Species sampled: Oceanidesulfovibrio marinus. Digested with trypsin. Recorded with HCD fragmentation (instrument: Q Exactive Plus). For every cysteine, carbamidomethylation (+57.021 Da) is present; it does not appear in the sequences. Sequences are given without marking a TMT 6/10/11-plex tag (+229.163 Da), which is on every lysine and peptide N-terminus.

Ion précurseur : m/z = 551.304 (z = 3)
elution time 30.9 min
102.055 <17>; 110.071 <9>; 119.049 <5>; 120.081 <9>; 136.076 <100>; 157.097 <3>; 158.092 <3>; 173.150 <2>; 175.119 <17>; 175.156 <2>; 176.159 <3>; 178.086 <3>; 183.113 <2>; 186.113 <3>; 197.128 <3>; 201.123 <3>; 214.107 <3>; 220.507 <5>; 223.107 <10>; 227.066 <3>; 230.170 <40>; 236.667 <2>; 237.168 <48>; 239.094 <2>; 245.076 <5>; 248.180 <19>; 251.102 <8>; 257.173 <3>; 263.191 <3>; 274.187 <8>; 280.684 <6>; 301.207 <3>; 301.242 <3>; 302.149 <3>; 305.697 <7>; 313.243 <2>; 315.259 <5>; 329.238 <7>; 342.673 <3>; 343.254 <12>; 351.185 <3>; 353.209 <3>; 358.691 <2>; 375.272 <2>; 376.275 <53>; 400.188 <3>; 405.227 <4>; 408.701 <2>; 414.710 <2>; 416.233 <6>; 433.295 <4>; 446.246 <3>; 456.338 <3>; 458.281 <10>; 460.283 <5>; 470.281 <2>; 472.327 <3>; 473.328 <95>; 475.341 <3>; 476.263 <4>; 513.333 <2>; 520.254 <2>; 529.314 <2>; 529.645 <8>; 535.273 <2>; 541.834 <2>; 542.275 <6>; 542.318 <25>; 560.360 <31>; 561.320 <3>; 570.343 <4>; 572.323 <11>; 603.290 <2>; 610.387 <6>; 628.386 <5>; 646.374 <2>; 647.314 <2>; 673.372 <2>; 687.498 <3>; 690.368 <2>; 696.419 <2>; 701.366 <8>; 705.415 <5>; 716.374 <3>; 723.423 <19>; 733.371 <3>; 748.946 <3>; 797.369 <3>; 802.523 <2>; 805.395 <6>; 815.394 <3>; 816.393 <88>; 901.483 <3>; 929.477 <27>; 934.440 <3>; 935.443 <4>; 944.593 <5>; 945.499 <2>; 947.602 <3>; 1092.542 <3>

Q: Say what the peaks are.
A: 376.275 = y1+; 473.328 = y2+; 237.168 = y2++; 560.360 = y3+; 280.684 = y3++; 723.423 = y4+; 343.254 = b1+; 458.281 = b2+; 572.323 = b3+; 701.366 = b4+; 816.393 = b5+; 929.477 = b6+; 1092.542 = b7+; 705.415 = y4-H2O+; 353.209 = y4-H2O++; 315.259 = a1+; 673.372 = a4+; 901.483 = a6+; 223.107 = YS-CO internal; 227.066 = ED-H2O internal; 245.076 = ED internal; 251.102 = YS internal; 102.055 = imm. E; 136.076 = imm. Y; 230.170 = whole tag

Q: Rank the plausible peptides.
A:
1. IDNEDIYSPK, probability 0.99

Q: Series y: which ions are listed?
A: y1, y2, y3 and y4.